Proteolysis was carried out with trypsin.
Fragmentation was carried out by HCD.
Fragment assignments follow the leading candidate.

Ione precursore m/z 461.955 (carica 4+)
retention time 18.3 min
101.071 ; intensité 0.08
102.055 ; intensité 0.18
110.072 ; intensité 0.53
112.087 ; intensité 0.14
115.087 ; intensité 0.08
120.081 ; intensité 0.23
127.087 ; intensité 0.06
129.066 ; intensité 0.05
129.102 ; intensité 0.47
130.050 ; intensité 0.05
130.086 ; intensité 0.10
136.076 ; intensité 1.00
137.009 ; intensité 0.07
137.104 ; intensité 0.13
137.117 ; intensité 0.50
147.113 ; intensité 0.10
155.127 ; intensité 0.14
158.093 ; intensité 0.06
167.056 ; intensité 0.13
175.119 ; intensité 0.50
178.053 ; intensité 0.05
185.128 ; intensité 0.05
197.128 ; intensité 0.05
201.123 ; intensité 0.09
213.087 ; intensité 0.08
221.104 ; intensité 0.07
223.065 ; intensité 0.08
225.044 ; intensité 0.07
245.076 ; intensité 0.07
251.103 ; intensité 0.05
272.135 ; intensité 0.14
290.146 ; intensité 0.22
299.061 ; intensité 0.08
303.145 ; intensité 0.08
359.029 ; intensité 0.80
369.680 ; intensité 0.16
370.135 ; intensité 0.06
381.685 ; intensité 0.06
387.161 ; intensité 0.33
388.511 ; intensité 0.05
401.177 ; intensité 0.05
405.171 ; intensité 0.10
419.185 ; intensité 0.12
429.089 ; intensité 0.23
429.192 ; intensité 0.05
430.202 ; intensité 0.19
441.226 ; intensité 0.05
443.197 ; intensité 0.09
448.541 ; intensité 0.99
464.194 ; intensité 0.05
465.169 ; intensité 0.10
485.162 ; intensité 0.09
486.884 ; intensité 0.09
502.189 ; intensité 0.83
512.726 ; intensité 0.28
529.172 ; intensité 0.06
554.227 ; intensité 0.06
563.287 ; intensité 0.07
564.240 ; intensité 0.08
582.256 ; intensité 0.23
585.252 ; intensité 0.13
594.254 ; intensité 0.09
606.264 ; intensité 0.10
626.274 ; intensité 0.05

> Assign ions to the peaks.
y1 +R at 175.119, y2 +D at 290.146, y3 +E at 419.185, y4 +Y at 582.256, y5^2+ +R at 369.680, y9^2+ at 512.726, y11^3+ +YR at 448.541, y12^3+ +D at 486.884, b2 +RD at 272.135, b3 +D at 387.161, b4 +D at 502.189, b10^2+ at 554.227, y1-NH3 at 158.093, y3-H2O at 401.177, y4-H2O at 564.240, b3-NH3 at 370.135, b4-NH3 at 485.162, internal ED at 245.076, imm E at 102.055, imm R-NH3 at 112.087, imm Y at 136.076

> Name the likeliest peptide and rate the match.
1. RDDDYRGGGDRYEDR | almost certain, 99%